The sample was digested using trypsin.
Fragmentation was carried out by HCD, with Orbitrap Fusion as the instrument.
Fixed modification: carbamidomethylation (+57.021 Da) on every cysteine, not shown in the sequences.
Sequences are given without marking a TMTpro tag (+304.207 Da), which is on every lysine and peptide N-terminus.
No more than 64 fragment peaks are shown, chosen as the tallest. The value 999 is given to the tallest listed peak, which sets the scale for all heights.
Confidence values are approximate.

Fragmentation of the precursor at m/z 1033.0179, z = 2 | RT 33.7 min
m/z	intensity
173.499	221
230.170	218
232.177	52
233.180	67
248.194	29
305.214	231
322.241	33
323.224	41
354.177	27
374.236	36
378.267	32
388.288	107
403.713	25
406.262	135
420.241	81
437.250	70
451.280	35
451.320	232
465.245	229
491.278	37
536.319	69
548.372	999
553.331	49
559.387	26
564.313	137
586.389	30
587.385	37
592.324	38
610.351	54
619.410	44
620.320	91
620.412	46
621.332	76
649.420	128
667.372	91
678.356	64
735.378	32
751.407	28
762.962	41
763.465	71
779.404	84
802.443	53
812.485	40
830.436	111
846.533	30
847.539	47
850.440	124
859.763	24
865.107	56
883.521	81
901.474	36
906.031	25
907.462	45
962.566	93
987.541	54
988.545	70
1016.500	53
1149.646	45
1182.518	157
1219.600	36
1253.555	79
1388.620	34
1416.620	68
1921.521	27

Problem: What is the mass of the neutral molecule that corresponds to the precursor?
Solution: From (m/z − 1.00728) × 2 we get 2064.021 Da.

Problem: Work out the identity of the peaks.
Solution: 305.21 whole tag, 437.25 a1, 451.32 y1, 465.25 b1, 536.32 a2, 548.37 y2, 564.31 b2, 621.33 b3, 649.42 y3, 678.36 b4, 751.41 a5, 779.40 b5, 812.49 y4, 850.44 b6, 883.52 y5, 907.46 b7, 1182.52 b9, 1253.56 b10, 1388.62 a11, 1416.62 b11

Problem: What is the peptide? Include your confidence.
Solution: CVGGTAGCDAYTPK (99%)

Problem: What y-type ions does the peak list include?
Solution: y1, y2, y3, y4 and y5.